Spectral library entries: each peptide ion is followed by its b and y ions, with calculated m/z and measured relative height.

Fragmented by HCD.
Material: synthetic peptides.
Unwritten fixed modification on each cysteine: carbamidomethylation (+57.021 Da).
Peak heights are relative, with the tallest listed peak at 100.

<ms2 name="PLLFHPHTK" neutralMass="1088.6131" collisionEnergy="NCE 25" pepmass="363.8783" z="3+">
<mass_to_charge>147.113 211.144 241.640 248.160 304.681 310.169 324.228 383.703 385.219 421.737 440.245 471.297 482.272 496.787 608.355 619.331 766.399 879.484</mass_to_charge>
<rel_int>14 45 78 16 23 23 33 35 26 9 64 17 100 53 14 18 27 4</rel_int>
<ion>"y1" "b2" "y4 2+" "y2" "b5 2+" "y5 2+" "b3" "y6 2+" "y3" "b7 2+" "y7 2+" "b4" "y4" "y8 2+" "b5" "y5" "y6" "y7"</ion>
</ms2>

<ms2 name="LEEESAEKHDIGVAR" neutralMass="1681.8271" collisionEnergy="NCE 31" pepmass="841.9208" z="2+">
<mass_to_charge>175.119 243.134 246.156 372.177 402.246 501.219 515.330 548.299 591.815 630.357 656.336 720.857 767.416 785.379 788.331 895.511 1024.553 1095.591 1168.512 1182.623 1281.596 1311.665 1440.708</mass_to_charge>
<rel_int>28 39 9 19 26 12 79 7 33 38 22 68 100 25 21 63 47 29 20 52 8 18 23</rel_int>
<ion>"y1" "b2" "y2" "b3" "y4" "b4" "y5" "y10 2+" "y11 2+" "y6" "y12 2+" "y13 2+" "y7" "y14 2+" "b7" "y8" "y9" "y10" "b10" "y11" "b11" "y12" "y13"</ion>
</ms2>

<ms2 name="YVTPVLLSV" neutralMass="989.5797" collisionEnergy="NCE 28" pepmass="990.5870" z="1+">
<mass_to_charge>205.118 263.139 318.202 364.187 431.286 461.239 560.308 627.408 673.392 728.455 786.476 873.508</mass_to_charge>
<rel_int>8 15 2 28 9 7 36 100 58 22 39 10</rel_int>
<ion>"y2" "b2" "y3" "b3" "y4" "b4" "b5" "y6" "b6" "y7" "b7" "b8"</ion>
</ms2>

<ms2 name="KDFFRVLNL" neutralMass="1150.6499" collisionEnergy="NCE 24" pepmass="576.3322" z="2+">
<mass_to_charge>132.102 244.129 246.145 391.198 453.763 454.771 458.297 510.785 614.398 694.367 761.467 793.436 906.520 908.535 1020.562 1023.562</mass_to_charge>
<rel_int>6 18 19 5 12 6 3 38 6 4 11 6 23 54 3 100</rel_int>
<ion>"y1" "b2" "y2" "b3" "b7 2+" "y7 2+" "y4" "b8 2+" "y5" "b5" "y6" "b6" "b7" "y7" "b8" "y8"</ion>
</ms2>

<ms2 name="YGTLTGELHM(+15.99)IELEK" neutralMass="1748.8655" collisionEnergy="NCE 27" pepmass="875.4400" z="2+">
<mass_to_charge>147.113 221.092 276.155 322.140 389.239 607.808 658.332 714.874 722.336 765.398 778.401 793.908 835.420 915.460 972.479 1028.544 1119.514 1157.587 1214.609 1232.598 1315.656 1361.641 1474.725 1603.767</mass_to_charge>
<rel_int>31 12 22 61 33 10 39 34 10 37 26 22 20 46 21 35 9 22 100 10 74 14 16 18</rel_int>
<ion>"y1" "b2" "y2" "b3" "y3" "y10 2+" "y11 2+" "y12 2+" "b7" "y13 2+" "y6" "y14 2+" "b8" "y7" "b9" "y8" "b10" "y9" "y10" "b11" "y11" "b12" "b13" "b14"</ion>
</ms2>

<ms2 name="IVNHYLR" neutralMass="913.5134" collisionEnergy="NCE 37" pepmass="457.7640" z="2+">
<mass_to_charge>175.119 213.160 288.203 294.666 327.203 351.688 401.222 451.266 588.325 702.368 801.437</mass_to_charge>
<rel_int>56 16 20 43 2 22 9 56 46 100 40</rel_int>
<ion>"y1" "b2" "y2" "y4 2+" "b3" "y5 2+" "y6 2+" "y3" "y4" "y5" "y6"</ion>
</ms2>

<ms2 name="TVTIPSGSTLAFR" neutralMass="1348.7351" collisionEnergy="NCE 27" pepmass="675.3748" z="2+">
<mass_to_charge>175.119 201.123 302.171 322.187 393.224 415.255 468.251 506.309 524.793 607.356 694.388 751.410 838.442 935.495 1048.579 1149.626</mass_to_charge>
<rel_int>1 13 26 1 1 3 24 1 3 1 1 2 4 100 3 10</rel_int>
<ion>"y1" "b2" "b3" "y2" "y3" "b4" "y9 2+" "y4" "y10 2+" "y5" "y6" "y7" "y8" "y9" "y10" "y11"</ion>
</ms2>

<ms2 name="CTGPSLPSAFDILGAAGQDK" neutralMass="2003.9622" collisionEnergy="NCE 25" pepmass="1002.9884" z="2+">
<mass_to_charge>147.113 262.140 319.107 390.198 416.160 447.220 518.257 589.294 616.276 646.315 759.400 871.398 872.484 987.511 1018.466 1133.493 1134.579 1246.577 1359.661 1416.683 1487.720 1558.757</mass_to_charge>
<rel_int>10 17 3 7 4 61 65 23 8 100 49 4 31 28 8 4 13 7 8 4 6 4</rel_int>
<ion>"y1" "y2" "b3" "y3" "b4" "y4" "y5" "y6" "b6" "y7" "y8" "b9" "y9" "y10" "b10" "b11" "y11" "b12" "b13" "b14" "b15" "b16"</ion>
</ms2>

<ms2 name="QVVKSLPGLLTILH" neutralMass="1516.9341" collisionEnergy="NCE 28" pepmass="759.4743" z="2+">
<mass_to_charge>156.077 228.134 269.161 327.203 382.245 455.298 461.790 483.293 518.332 542.330 568.856 596.377 625.398 645.911 655.414 681.940 695.445 709.461 766.482 863.535 922.572 976.619 1035.656 1063.651 1136.704 1191.746 1249.788 1290.814 1362.872</mass_to_charge>
<rel_int>100 33 56 22 13 6 3 14 8 9 19 26 4 27 27 4 4 6 5 84 5 14 6 40 9 24 11 17 20</rel_int>
<ion>"y1" "b2" "y2" "b3" "y3" "b4" "b9 2+" "y4" "b10 2+" "b5" "b11 2+" "y5" "b12 2+" "y12 2+" "b6" "b13 2+" "y13 2+" "y6" "y7" "y8" "b9" "y9" "b10" "y10" "b11" "y11" "b12" "y12" "b13"</ion>
</ms2>

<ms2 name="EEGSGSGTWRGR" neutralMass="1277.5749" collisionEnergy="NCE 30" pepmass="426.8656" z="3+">
<mass_to_charge>175.119 232.140 259.092 287.664 338.188 366.699 410.215 438.725 482.241 510.752 575.273 732.390 819.422</mass_to_charge>
<rel_int>2 2 2 1 1 10 19 65 22 100 7 1 1</rel_int>
<ion>"y1" "y2" "b2" "y4 2+" "y5 2+" "y6 2+" "y7 2+" "y8 2+" "y9 2+" "y10 2+" "y11 2+" "y6" "y7"</ion>
</ms2>